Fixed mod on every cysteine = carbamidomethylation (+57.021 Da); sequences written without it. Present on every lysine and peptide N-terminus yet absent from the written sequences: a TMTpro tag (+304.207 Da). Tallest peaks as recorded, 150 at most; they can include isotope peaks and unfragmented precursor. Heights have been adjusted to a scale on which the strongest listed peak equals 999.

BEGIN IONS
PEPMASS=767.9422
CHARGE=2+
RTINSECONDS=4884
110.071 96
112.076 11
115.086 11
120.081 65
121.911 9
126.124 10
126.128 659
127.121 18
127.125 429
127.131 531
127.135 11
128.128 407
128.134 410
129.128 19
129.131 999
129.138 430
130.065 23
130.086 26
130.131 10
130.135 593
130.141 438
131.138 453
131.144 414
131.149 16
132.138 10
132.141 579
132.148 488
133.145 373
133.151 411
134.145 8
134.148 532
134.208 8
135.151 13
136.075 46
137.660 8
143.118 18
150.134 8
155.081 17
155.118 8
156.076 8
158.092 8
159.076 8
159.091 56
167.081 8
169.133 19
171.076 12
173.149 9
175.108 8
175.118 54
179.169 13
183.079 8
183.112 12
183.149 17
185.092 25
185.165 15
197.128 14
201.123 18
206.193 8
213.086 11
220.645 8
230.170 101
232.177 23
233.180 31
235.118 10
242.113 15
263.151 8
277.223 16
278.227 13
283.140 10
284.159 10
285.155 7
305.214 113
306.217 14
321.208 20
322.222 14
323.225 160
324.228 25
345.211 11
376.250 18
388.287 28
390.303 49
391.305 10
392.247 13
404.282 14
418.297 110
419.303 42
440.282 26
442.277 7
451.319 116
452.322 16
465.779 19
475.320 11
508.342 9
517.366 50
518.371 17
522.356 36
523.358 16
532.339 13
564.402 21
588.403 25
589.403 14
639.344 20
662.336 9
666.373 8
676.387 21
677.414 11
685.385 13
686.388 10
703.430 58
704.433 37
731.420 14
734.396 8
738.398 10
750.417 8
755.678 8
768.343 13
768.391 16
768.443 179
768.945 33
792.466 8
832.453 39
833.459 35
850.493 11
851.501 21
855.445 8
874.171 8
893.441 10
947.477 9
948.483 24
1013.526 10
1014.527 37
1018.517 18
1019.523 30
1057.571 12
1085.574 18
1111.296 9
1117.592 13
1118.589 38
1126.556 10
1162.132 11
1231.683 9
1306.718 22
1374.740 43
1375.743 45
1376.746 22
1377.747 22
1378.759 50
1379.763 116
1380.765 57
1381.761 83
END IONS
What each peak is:
y1 +K: 451.319
y2 +A: 522.356
y3 +M[Dioxidation]: 685.385
y4 +F: 832.453
y5 +D: 947.477
y6 +A: 1018.517
y7 +V: 1117.592
b1 +L: 418.297
b2 +V: 517.366
b3 +A: 588.403
b4 +D: 703.430
b5 +F: 850.493
b6 +M[Dioxidation]: 1013.526
a1: 390.303
immonium F: 120.081
cleaved tag: 305.214
reporter ion: 126.124
reporter ion: 126.128
reporter ion: 127.121
reporter ion: 127.125
reporter ion: 127.131
reporter ion: 127.135
reporter ion: 128.128
reporter ion: 128.134
reporter ion: 129.128
reporter ion: 129.131
reporter ion: 129.138
reporter ion: 130.131
reporter ion: 130.135
reporter ion: 130.141
reporter ion: 131.138
reporter ion: 131.144
reporter ion: 131.149
reporter ion: 132.138
reporter ion: 132.141
reporter ion: 132.148
reporter ion: 133.145
reporter ion: 133.151
reporter ion: 134.145
reporter ion: 134.148
reporter ion: 135.151
cleaved tag+i: 306.217
a1+i: 391.305
b1+i: 419.303
y1+i: 452.322
b2+i: 518.371
y2+i: 523.358
b3+i: 589.403
y3+i: 686.388
b4+i: 704.433
y4+i: 833.459
Interpretation: LVADFM[Dioxidation]AK (confidence 90%)
Elemental formula: C57[13C]14H117N11[15N]4O19S
Monoisotopic mass: 1533.8722 Da
Bond coverage: 7 of 7
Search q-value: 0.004
Order not fixed by the main ion series: none

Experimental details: Sample organism: Homo sapiens. The enzyme used for digestion was trypsin. Fragment spectra were generated by HCD and measured on Orbitrap Exploris 480.